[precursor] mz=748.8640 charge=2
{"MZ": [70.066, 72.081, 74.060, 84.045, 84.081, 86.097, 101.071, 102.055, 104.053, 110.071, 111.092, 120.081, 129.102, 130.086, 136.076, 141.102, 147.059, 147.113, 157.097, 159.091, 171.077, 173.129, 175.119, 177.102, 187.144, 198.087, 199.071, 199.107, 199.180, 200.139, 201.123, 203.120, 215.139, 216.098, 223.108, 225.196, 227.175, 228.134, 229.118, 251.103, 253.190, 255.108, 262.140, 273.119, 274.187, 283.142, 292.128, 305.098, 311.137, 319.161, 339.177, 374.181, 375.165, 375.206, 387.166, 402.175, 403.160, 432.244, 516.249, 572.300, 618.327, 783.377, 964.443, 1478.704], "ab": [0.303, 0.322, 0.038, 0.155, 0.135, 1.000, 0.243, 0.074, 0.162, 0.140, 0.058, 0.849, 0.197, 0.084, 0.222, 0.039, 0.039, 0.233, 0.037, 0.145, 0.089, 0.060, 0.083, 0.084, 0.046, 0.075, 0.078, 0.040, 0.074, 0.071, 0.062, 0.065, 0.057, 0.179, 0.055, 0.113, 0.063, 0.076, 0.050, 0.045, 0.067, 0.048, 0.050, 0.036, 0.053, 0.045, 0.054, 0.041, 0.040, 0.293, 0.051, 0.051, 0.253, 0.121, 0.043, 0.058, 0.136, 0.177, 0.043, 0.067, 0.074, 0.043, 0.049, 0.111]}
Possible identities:
1. QSGFLSQMWIGDK (0.99)
Modified residues: none
Formula: C67H101N17O20S
Calculated monoisotopic mass: 1495.7129 Da
Share of listed intensity explained: 58%
Measured neutral mass: 1495.713 Da
Ion assignments: 86.097 [immonium L/I]; 120.081 [immonium F]; 319.161 [y3]; 101.071 [a1]; 147.113 [y1]; 129.102 [y1-H2O]; 216.098 [b2]; 432.244 [y4]; 104.053 [immonium M]; 84.045 [immonium Q-NH3]; 159.091 [immonium W]; 403.160 [b4-NH3]; 84.081 [immonium K-NH3]; 130.086 [y1-NH3]; 199.071 [b2-NH3]; 198.087 [b2-H2O]; 618.327 [y5]; 201.123 [internal LS]; 173.129 [internal LS-CO]; 402.175 [b4-H2O]; 292.128 [internal SGF]; 262.140 [y2]; 255.108 [b3-H2O]; 516.249 [b5-NH3]; 273.119 [b3]

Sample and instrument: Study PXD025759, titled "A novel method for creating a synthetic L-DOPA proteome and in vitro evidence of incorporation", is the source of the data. Sample organism: Homo sapiens. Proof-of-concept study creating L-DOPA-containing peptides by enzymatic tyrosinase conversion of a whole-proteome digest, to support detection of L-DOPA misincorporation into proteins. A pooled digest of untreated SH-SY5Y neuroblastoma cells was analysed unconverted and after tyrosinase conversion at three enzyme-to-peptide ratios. Conditions of this sample: strain: SH-SY5Y; material: cell lysate tryptic digest (pooled, untreated cells); treatment: none (unconverted control digest); dose: none. Digested with trypsin. Run on Q Exactive.